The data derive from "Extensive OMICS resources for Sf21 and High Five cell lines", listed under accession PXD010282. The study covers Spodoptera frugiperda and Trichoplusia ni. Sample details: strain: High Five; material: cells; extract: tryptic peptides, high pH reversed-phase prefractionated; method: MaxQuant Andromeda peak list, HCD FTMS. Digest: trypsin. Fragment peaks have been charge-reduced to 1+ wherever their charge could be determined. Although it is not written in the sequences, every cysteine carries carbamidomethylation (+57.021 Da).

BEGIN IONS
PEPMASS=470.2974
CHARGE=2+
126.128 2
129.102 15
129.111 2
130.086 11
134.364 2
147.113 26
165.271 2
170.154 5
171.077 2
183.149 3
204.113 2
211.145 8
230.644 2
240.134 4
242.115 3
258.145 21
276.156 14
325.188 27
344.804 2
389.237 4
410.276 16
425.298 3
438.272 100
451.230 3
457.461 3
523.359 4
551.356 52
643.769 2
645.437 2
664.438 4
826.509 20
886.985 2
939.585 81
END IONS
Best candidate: unidentified
Precursor neutral mass: 938.580 Da